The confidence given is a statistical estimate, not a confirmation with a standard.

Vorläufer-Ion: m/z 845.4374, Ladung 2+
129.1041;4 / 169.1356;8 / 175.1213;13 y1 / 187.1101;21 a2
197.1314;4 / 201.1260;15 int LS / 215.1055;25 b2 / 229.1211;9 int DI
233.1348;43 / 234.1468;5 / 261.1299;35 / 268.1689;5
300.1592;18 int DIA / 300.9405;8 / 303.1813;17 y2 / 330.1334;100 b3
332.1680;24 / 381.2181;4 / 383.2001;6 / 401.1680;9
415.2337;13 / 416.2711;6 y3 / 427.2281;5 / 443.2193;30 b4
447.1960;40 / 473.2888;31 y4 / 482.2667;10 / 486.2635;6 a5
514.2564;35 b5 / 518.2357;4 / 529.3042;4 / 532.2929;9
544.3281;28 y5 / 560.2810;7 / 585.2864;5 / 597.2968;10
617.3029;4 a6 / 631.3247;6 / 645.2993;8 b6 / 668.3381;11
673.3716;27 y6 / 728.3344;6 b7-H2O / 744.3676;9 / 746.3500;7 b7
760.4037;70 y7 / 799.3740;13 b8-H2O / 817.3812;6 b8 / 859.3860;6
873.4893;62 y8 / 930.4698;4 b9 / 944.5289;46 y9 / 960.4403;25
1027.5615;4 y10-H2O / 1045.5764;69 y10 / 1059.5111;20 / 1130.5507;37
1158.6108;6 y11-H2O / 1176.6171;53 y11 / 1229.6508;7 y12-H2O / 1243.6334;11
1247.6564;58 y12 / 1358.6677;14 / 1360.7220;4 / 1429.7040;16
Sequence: DVDIAMTALSEAGIQR
How sure: 99%
Modifications: none
Molecular formula: C70H120N20O26S
Precursor mass error: +11.8 ppm
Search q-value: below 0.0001
Species: Leuconostoc gelidum
Further peaks fit a co-eluting peptide: M[Oxidation]LADIAVTDFDTFSK (2+), giving 234.1468 (y2), 261.1299 (b2), 332.1680 (b3), 381.2181 (y3), 447.1960 (b4), 482.2667 (y4), 560.2810 (b5), 597.2968 (y5), 744.3676 (y6), 960.4403 (y8), 1059.5111 (y9), 1130.5507 (y10), 1243.6334 (y11), 1358.6677 (y12), 1429.7040 (y13)

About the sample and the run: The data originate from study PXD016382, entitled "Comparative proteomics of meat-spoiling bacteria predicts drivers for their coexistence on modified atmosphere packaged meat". Recorded for this sample: material: bacterial cells; medium: meat simulation medium; time: exponential growth phase. Proteins were digested with trypsin. Instrument: Q Exactive HF-X (fragmentation by HCD).